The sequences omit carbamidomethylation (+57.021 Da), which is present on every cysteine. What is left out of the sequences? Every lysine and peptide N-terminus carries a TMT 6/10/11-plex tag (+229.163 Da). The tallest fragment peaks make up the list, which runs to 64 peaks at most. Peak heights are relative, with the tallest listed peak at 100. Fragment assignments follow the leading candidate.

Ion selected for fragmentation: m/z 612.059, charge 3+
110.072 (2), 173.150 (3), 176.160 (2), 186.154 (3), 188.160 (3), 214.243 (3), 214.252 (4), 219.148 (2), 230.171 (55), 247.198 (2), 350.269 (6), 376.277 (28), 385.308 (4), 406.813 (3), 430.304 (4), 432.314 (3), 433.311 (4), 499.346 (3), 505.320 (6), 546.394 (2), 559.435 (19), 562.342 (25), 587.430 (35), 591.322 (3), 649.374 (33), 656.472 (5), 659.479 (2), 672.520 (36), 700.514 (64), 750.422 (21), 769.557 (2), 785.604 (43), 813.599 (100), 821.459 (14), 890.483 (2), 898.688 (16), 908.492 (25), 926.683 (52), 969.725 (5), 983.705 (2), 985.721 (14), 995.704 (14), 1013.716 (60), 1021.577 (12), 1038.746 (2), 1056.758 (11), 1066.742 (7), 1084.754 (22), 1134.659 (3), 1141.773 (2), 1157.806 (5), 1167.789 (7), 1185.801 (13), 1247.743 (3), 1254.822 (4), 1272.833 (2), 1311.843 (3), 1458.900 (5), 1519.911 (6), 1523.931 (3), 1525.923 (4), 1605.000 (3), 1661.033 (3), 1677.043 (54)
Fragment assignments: 376.277 y1 +K; 505.320 y2 +E; 562.342 y3 +G; 649.374 y4 +S; 750.422 y5 +T; 821.459 y6 +A; 908.492 y7 +S; 1021.577 y8 +L; 1134.659 y9 +L; 1247.743 y10 +L; 587.430 b1 +K; 700.514 b2 +L; 813.599 b3 +L; 926.683 b4 +L; 1013.716 b5 +S; 1084.754 b6 +A; 1185.801 b7 +T; 1272.833 b8 +S; 1458.900 b10 +GE; 890.483 y7-H2O; 995.704 b5-H2O; 1066.742 b6-H2O; 1167.789 b7-H2O; 1254.822 b8-H2O; 1311.843 b9-H2O; 559.435 a1; 672.520 a2; 785.604 a3; 898.688 a4; 985.721 a5; 1056.758 a6; 1157.806 a7; 230.171 intact tag
Call: KLLLSATSGEK
ID confidence: confident
Mods: only the fixed ones; Molecular formula: C74[13C]12H151N16[15N]3O23; Explained intensity: 83%; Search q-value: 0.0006; Protein: RNA-binding protein 28 (RBM28, Q9NW13); Species: Homo sapiens; Precursor neutral mass: 1833.155 Da; Stretches of unproven order: none

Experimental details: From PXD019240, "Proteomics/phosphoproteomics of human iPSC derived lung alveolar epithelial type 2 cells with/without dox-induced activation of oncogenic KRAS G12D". Organism: Homo sapiens. Sample conditions: strain: iPSC line with NKX2-1 GFP and SFTPC tdTomato reporters; material: iPSC-derived alveolar epithelial type 2 cells; genotype: doxycycline-inducible KRAS G12D in AAVS1; extract: whole proteome; tmt mix: doxycycline vs vehicle. Digestion of the proteins employed trypsin. The experiment used Q Exactive HF-X as its mass spectrometer. Peaks come from MaxQuant's processed lists, in which most multiply charged fragments are given as 1+.